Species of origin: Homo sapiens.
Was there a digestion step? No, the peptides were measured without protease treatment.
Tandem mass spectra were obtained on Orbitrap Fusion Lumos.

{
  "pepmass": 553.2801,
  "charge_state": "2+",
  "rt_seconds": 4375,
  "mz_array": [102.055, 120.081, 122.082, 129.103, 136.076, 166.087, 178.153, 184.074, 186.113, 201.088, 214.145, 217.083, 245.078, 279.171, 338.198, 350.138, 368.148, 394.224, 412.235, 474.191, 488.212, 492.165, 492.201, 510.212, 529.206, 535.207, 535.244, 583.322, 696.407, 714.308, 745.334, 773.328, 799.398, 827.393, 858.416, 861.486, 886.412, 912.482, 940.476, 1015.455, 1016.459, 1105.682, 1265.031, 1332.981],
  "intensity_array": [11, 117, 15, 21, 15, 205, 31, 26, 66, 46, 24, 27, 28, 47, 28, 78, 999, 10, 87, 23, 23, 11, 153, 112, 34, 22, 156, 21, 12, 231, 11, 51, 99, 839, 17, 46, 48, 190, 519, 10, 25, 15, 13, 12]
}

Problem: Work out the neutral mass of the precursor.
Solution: Multiplying (m/z − 1.00728) by 2 gives a neutral mass of 1104.546 Da.

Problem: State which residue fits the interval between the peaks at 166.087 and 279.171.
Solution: gap=113.084; residue=leucine or isoleucine (L/I); residue mass=113.084

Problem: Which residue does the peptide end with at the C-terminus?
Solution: Phenylalanine, F.

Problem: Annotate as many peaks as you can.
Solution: 102.055 (imm(E)), 120.081 (imm(F)), 166.087 (y1), 217.083 (a2), 245.078 (b2), 279.171 (y2), 488.212 (b4), 714.308 (b6), 799.398 (a7), 827.393 (b7), 861.486 (y7), 912.482 (a8), 940.476 (b8)

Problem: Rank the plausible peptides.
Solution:
* DESRPELIF [99%]

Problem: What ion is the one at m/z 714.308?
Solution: Ion b6 is the peak at m/z 714.308: the first 6 residues (DESRPE), charge 1+.

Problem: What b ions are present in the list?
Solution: b2, b4, b6, b7 and b8.

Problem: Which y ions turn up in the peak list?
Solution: y1, y2 and y7.